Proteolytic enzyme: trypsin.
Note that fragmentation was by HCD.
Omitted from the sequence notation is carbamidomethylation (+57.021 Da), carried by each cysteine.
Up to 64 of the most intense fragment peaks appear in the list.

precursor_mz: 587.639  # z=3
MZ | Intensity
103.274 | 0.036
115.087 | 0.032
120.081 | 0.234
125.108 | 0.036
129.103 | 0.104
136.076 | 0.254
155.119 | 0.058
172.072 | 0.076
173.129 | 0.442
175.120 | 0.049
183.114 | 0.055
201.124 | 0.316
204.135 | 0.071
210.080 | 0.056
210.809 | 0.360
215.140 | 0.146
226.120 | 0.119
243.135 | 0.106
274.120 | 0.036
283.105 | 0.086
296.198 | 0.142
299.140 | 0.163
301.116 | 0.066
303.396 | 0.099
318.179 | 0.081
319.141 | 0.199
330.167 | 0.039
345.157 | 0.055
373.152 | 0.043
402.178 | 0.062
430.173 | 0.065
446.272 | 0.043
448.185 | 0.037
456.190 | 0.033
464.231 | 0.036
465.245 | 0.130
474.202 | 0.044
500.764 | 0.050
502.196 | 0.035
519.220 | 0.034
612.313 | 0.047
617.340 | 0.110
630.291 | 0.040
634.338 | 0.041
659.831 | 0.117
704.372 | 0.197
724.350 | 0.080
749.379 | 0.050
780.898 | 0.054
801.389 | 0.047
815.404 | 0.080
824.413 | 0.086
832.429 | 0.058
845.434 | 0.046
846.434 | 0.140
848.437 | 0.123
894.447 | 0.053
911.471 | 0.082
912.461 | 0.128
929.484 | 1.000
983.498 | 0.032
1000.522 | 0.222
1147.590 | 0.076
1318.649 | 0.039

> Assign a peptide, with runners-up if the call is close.
LSLEGNFAPQSGNKNGK (confident, 99%)

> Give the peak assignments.
120.081 Imm-F | 129.103 y1-H2O | 172.072 internal GN | 173.129 a2 | 183.114 b2-H2O | 201.124 b2 | 204.135 y2 | 215.140 internal LE-CO | 226.120 internal PQ | 243.135 internal LE | 283.105 internal EGN-H2O | 296.198 b3-H2O | 301.116 internal EGN | 318.179 y3 | 319.141 internal GNF | 330.167 internal SLE | 446.272 y4 | 448.185 internal EGNF | 465.245 y9++ | 500.764 y10++ | 612.313 internal PQSGNK | 617.340 y6 | 659.831 y13++ | 704.372 y7 | 724.350 y14++ | 780.898 y15++ | 815.404 b8-NH3 | 824.413 y16++ | 832.429 b8 | 911.471 b9-H2O | 929.484 b9 | 983.498 y10-NH3 | 1000.522 y10 | 1147.590 y11 | 1318.649 y13

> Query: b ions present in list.
b2, b8 and b9.

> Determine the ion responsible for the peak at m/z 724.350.
The ion at m/z 724.350 is y14++, corresponding to the last 14 residues (EGNFAPQSGNKNGK), charge 2+.

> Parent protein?
Voltage-dependent anion-selective channel (porin, Q94920), residues 96 to 112.